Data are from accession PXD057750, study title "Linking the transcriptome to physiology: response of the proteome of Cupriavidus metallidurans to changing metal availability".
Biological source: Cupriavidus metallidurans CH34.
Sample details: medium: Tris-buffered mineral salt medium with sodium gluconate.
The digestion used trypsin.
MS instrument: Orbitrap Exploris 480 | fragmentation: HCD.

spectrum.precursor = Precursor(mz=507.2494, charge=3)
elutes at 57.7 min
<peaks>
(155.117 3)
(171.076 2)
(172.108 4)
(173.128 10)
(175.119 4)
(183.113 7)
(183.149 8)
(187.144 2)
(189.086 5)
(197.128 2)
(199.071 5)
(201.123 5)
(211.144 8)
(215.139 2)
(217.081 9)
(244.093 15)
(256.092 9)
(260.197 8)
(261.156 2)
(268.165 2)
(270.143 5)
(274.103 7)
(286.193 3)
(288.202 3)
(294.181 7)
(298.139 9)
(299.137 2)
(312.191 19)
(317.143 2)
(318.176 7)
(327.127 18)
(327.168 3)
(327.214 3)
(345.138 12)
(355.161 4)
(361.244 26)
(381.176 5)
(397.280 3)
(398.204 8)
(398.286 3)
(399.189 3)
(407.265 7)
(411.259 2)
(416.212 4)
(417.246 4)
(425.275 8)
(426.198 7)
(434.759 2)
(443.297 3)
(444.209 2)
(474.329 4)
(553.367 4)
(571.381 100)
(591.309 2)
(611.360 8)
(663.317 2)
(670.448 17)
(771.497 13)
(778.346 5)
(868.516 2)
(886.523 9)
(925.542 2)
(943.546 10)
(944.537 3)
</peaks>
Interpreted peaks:
mz,ion
261.156,y3
318.176,y4
327.214,b3
417.246,y5
611.360,b6
663.317,y7
778.346,y8
Candidate: RGIVQGMDDMVGGGK (fairly high, 90%)
Share of listed intensity explained: 7%; Cleavages seen: 7 of 14; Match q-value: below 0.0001; Protein: Elongation factor G 1 (fusA1, Q1LI29); Residues: 636-650; Protein's organism: Cupriavidus metallidurans; Precursor neutral mass: 1518.726 Da; Residues the ladder does not order: R1-I3, V4-G6, D9-M10, G13-K15
Probable second peptide in the scan: AGDTVPITLK, charge 2, m/z 507.80; its peaks: b3 244.093, y2 260.197, y3 361.244, b5 444.209, y4 474.329, y5 571.381, y6 670.448, y7 771.497, y8 886.523, y9 943.546